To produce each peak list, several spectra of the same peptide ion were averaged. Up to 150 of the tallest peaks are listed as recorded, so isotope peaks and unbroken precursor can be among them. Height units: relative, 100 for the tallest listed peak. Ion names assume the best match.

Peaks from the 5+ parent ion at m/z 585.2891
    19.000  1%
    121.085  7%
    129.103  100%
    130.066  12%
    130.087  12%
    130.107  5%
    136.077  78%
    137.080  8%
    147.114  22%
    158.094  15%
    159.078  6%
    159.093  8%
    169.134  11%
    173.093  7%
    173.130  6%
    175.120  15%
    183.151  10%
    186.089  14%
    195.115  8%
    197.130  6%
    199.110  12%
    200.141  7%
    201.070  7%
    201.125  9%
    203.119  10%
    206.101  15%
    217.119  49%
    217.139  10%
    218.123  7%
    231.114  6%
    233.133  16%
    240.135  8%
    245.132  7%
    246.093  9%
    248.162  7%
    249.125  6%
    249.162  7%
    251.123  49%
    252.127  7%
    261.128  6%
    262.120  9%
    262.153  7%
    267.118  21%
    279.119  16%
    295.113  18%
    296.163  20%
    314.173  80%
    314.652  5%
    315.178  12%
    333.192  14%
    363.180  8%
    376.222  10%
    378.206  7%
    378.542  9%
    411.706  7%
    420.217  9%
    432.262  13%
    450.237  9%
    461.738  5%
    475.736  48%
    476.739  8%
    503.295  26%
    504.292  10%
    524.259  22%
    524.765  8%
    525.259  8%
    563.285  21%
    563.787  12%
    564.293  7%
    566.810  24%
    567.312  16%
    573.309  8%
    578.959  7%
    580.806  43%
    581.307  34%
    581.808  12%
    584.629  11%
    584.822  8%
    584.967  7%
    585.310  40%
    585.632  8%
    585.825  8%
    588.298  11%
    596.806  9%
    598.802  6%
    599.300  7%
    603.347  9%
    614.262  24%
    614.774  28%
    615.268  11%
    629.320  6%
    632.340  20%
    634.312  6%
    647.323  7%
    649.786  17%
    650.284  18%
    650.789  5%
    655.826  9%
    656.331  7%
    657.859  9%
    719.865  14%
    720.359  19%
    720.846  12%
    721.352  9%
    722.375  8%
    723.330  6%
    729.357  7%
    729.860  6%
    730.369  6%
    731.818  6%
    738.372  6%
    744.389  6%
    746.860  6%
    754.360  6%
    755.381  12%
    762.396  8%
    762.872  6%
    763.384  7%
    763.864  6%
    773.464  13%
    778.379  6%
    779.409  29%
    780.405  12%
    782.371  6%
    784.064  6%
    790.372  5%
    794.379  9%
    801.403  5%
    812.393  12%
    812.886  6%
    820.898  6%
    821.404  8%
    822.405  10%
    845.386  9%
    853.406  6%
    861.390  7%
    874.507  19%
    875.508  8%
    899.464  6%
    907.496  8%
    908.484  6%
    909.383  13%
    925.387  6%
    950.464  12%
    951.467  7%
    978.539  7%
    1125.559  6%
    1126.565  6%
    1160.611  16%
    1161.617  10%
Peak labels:
y1: 175.120
y2: 262.153
y3: 333.192
y4: 432.262
y5: 503.295
y6: 632.340
y7: 779.409
y8: 907.496
y9: 978.539
y14 2+: 801.403
y19 3+: 722.375
b2: 246.093
y1-NH3: 158.094
y2-NH3: 245.132
y3-H2O: 315.178
y7-NH3: 762.396
y16-NH3 2+: 899.464
b5-NH3 2+: 279.119
b8-H2O 2+: 420.217
y5 M+1: 504.292
y7 M+1: 780.405
y8 M+1: 908.484
ID: MNAEKSPVNHNVDHEEIAKFEAVASR
ID confidence: 0.90
Calculated monoisotopic mass: 2921.4090 Da | Bond coverage: 12 of 25 | Taxon: Escherichia coli

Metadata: Organism of origin: Escherichia coli. Fragmentation used: HCD.